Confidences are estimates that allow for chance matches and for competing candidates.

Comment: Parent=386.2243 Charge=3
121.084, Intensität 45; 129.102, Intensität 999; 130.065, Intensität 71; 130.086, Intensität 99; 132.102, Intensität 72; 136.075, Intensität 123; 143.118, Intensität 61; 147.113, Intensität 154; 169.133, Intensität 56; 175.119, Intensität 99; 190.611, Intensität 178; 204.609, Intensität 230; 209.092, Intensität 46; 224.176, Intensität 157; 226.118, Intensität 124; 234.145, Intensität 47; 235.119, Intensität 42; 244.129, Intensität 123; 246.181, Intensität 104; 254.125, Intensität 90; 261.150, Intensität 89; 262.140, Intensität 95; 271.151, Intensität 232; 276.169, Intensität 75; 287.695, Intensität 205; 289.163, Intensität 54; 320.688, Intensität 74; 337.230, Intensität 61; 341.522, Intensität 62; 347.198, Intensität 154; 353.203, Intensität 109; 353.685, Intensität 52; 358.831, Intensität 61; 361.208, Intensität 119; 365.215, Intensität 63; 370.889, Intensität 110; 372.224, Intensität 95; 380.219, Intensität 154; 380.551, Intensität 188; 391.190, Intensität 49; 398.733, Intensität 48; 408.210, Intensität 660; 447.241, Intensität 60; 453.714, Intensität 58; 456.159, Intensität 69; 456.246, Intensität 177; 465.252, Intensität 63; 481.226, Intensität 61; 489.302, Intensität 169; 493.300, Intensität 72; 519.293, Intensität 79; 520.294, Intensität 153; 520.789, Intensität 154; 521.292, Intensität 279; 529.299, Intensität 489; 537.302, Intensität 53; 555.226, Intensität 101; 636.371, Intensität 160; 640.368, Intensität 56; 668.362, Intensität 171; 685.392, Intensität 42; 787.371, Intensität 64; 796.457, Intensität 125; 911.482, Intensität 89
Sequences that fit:
- NRHLFKDKV: firm
Modifications: none
Elemental formula: C52H85N17O13
Calculated monoisotopic mass: 1155.6513 Da
Observed mass: 1155.651 Da
Identified fragments: b3++ at 204.609; y2+ at 246.181; b2-NH3+ at 254.125; b4++ at 261.150; b2+ at 271.151; y3+ at 361.208; internal KDK at 372.224; parent-H2O+++ at 380.219; parent-NH3+++ at 380.551; b6++ at 398.733; b3+ at 408.210; b7-H2O++ at 447.241; b7++ at 456.246; y4+ at 489.302; a4+ at 493.300; internal FKDK at 519.293; b8++ at 520.294; b4+ at 521.292; y5+ at 636.371; a5+ at 640.368; b5+ at 668.362; b6+ at 796.457; b7+ at 911.482

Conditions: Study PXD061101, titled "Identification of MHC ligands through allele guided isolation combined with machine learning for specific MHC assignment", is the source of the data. Sample organism: Homo sapiens. Experimental condition: strain: LP-1; material: cell line MHC class I immunopeptides; extract: 35% acetonitrile C18 elution. Data were acquired on peptides that had not been treated with a protease. Peptides were fragmented with HCD and the spectra were recorded on Q Exactive.